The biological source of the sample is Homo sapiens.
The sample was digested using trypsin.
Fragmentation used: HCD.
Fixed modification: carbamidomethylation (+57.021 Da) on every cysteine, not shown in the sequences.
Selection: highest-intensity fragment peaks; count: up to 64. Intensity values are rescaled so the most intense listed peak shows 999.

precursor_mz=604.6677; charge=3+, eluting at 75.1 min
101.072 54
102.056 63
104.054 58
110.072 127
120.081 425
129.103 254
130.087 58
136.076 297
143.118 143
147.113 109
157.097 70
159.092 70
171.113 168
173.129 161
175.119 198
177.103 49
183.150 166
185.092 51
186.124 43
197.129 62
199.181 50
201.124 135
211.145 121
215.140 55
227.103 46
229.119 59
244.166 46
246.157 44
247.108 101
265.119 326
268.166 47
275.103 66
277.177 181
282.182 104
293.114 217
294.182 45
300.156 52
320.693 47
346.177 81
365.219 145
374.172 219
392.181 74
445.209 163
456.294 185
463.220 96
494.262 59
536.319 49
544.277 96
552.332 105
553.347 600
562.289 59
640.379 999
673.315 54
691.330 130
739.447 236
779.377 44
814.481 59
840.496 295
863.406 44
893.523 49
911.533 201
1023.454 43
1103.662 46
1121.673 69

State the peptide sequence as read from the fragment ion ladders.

The precursor m/z of 604.6677 at charge 3+ translates to a neutral mass of 1810.981 Da.

y series, read from the C-terminus, starting from water plus a proton (19.018):
y1 175.119: +156.101 = R
y2 246.157: +71.038 = A
y4 456.294: +210.137 = maybe L/I + P; order not shown
y5 553.347: +97.053 = P
y6 640.379: +87.032 = S
y7 739.447: +99.068 = V
y8 840.496: +101.049 = T
y9 911.533: +71.037 = A
y11 1121.673: +210.140 = maybe L/I + P; order not shown
Last y ion to MH+: 690.32 = residues not identified by this step

b ions: N-terminus first, starting mass one proton (1.007):
b2 293.114: +292.107 = maybe E + Y; order not shown
b3 392.181: +99.067 = V
b4 463.220: +71.039 = A
b5 562.289: +99.069 = V
b6 691.330: +129.041 = E

What the steps support is <gap 292.107>VAVE<gap 210.140>ATVSP<gap 210.137>AR; they leave the rest open.

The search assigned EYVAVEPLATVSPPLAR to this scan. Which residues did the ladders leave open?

EY accounts for the 292.107 gap (calc. 292.106).
PL accounts for the 210.140 gap (calc. 210.137).
PL accounts for the 210.137 gap (calc. 210.137).
Whole peptide: calculated 1810.983 Da, measured 1810.981.

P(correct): 99%
Ions assigned: y1 +R 175.12; y2 +A 246.16; y4 +PL 456.29; y5 +P 553.35; y5++ 277.18; y6 +S 640.38; y6++ 320.69; y7 +V 739.45; y8 +T 840.50; y9 +A 911.53; y11 +PL 1121.67; b2 +EY 293.11; b3 +V 392.18; b4 +A 463.22; b5 +V 562.29; b6 +E 691.33; y5-NH3 536.32; y9-H2O 893.52; y11-H2O 1103.66; y11-H2O++ 552.33; b2-H2O 275.10; b3-H2O 374.17; b4-H2O 445.21; b5-H2O 544.28; b6-H2O 673.32; a1 102.06; a2 265.12; internal-VA-CO 143.12; internal-SP-CO 157.10; internal-VA 171.11; internal-TV-CO 173.13; internal-PL-CO 183.15; internal-SP 185.09; internal-TV 201.12; internal-PL 211.15; internal-EP 227.10; internal-VE 229.12; internal-PLA 282.18; internal-AVE 300.16; imm Y 136.08